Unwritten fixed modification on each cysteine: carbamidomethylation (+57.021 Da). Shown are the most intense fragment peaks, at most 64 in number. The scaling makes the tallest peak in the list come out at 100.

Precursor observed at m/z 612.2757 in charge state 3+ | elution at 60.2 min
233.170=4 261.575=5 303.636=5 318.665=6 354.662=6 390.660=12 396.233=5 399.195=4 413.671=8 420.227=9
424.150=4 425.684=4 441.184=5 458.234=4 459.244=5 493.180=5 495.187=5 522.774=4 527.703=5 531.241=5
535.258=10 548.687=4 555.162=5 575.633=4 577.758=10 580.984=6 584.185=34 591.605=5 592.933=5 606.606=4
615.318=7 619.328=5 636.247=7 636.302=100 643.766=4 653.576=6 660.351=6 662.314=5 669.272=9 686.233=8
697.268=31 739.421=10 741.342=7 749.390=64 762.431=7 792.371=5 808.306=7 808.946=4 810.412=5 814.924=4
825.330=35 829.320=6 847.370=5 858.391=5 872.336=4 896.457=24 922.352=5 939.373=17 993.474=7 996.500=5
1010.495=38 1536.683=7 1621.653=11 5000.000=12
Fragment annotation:
420.227  y3 +CLK
535.258  y4 +D
636.302  y5 +T
749.390  y6 +I
896.457  y7 +F
1010.495  y8 +N
424.150  b4
584.185  b5 +C
697.268  b6 +I
825.330  b7 +Q
939.373  b8 +N
993.474  y8-NH3
808.306  b7-NH3
922.352  b8-NH3
606.606  prec-NH3(3+)
Top hit: GHNDCIQNFITDCLK
How sure: 0.99
Modified residues: only the fixed ones
Chemical formula: C76H119N23O26S2
Precursor error: -4.6 ppm
Matched intensity: 57%
Backbone bonds with an ion: 9 of 14
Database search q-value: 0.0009

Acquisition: Species: Adineta vaga. Sample conditions: material: whole animal soluble protein extract. Protein digestion was performed with trypsin. The spectra were recorded on timsTOF Pro.